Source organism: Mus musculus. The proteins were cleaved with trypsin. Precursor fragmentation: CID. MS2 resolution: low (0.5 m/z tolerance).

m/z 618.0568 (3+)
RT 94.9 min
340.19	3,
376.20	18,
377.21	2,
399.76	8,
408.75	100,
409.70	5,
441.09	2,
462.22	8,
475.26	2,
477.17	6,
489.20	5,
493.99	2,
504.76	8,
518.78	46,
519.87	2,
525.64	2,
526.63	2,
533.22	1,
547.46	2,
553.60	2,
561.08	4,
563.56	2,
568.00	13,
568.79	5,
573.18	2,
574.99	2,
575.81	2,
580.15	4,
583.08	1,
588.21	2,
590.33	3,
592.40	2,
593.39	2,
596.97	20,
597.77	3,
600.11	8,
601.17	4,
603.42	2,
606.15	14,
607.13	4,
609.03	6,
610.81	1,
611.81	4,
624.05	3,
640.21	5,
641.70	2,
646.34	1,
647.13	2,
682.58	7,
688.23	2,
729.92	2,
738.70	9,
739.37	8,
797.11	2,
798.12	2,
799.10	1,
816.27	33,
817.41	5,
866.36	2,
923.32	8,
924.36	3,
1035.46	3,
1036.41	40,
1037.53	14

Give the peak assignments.
376.20 is y(1) | 377.21 is y(1) isotope | 408.75 is y(5)²⁺ | 462.22 is b(7)²⁺ | 477.17 is y(2) | 518.78 is b(8)²⁺ | 606.15 is y(3) | 607.13 is y(3) isotope | 640.21 is b(4) | 688.23 is b(11)²⁺ | 738.70 is b(12)²⁺ | 816.27 is y(5) | 817.41 is y(5) isotope | 923.32 is b(7) | 924.36 is b(7) isotope | 1036.41 is b(8) | 1037.53 is b(8) isotope

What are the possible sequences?
(+229.16)-LLAIPEGIPIETK(+229.16) - 99%

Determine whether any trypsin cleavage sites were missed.
Zero missed sites.